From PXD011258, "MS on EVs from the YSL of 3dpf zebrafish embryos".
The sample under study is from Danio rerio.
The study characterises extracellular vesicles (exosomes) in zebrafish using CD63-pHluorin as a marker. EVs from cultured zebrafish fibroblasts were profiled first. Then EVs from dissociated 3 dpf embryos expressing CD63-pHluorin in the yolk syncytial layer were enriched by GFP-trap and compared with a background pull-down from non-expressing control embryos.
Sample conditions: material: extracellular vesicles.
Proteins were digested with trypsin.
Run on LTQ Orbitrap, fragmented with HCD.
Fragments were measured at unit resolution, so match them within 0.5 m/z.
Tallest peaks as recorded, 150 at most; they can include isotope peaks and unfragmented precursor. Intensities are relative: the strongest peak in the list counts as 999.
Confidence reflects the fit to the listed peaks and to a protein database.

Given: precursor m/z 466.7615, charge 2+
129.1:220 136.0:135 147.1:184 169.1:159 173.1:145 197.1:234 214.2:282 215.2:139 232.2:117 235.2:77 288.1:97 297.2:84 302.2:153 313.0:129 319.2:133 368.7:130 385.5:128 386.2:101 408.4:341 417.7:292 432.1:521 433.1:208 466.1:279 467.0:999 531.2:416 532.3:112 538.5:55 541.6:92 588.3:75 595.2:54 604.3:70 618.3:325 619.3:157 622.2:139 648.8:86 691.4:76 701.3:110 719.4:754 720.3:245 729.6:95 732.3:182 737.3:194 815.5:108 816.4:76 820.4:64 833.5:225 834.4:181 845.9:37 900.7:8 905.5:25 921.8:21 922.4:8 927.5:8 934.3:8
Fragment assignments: 232.2 y2 +GR, 319.2 y3 +S, 432.1 y4 +I, 531.2 y5 +V, 618.3 y6 +S, 719.4 y7 +T, 833.5 y8 +N, 417.7 y8(2+), 214.2 b2 +VN, 701.3 b7, 302.2 y3-NH3, 815.5 y8-H2O, 197.1 b2-NH3, 297.2 b3-H2O, 433.1 y4 13C, 532.3 y5 13C, 619.3 y6 13C, 720.3 y7 13C
Best match: VNTSVISGR [firm, 99%]
Modifications: none
Molecular formula: C38H69N13O14
Calculated monoisotopic mass: 931.5087 Da
Precursor error: -0.3 ppm
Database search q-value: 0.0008
From protein: Titin isoform X1 (ttn.2, A0AC58GHF7)
Stretches of unproven order: G8-R9